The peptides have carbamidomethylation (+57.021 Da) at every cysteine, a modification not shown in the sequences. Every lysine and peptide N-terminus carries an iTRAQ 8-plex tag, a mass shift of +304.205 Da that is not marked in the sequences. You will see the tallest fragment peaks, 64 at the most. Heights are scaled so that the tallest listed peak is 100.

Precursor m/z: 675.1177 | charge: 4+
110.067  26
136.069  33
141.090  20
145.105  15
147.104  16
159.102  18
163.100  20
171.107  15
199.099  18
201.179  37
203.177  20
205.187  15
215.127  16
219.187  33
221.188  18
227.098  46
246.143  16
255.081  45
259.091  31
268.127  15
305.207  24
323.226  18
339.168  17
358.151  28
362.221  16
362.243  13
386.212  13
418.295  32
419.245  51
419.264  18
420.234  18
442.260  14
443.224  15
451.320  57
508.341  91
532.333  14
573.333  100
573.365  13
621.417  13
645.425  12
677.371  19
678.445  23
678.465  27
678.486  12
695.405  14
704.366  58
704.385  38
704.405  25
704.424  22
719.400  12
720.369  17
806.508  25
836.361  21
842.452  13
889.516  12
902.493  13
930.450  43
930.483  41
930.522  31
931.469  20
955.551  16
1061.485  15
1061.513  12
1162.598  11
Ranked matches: {"GGPGMPEMLTPTSAIM(+15.99)GAGLGK": "85%"}
Mods: oxidation on M16
Error: +9.5 ppm
Share of listed intensity explained: 26%
Backbone bonds with an ion: 9 of 21
Taxon: Arachis hypogaea
Observed mass: 2696.442 Da
Order not fixed by the main ion series: G1-G4, P6-E7, L9-M16, G17-A18
Annotation: b4 at 573.333; y2 at 508.341; b5 at 704.366; y1 at 451.320; b7 at 930.450; y6 at 806.508; y4 at 678.445; y3 at 621.417; b8 at 1061.513

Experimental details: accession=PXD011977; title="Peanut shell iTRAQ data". The sample was obtained from Arachis hypogaea. Conditions of this sample: run type: fraction series; material: shell; extract: high-pH reversed-phase peptide fraction; itraq channels: mixed treatment conditions. Digestion of the proteins employed trypsin. Measured on TripleTOF 5600.